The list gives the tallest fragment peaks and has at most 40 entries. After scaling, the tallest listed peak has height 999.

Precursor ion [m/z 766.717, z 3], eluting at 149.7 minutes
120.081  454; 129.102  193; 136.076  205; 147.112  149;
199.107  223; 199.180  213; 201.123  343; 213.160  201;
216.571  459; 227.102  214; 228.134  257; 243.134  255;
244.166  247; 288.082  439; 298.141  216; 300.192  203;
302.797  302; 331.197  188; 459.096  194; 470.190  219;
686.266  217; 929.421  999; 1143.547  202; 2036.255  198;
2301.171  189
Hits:
  GDDISVLELNVTLPENEESPK, good
Calculated monoisotopic mass: 2297.1275 Da
Explained intensity: 44%
Backbone bonds with an ion: 6 of 20
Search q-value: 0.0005
Source protein: Cell division topological specificity factor (minE, B4EVV5)
Position in protein: 69-89
Taxon: Proteus mirabilis
Precursor neutral mass: 2297.129 Da
Residues the ladder does not order: G1-D3, I4-V11, T12-L13, P14-E18
Annotation:
mz,ion
129.102,y1-H2O+
147.112,y1+
244.166,y2+
288.082,b3+
300.192,int(ISV)
331.197,y3+
470.190,b5-H2O+
686.266,int(PENEES)
929.421,y8+
1143.547,y10+

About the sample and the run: Species listed for the study: Candida albicans and Proteus mirabilis HI4320. The sample: strain: HI4320; medium: KBM cell culture medium; treatment: none (unconditioned medium); time: 5 h. Proteins were cut into peptides with trypsin. These spectra were measured on Q Exactive HF.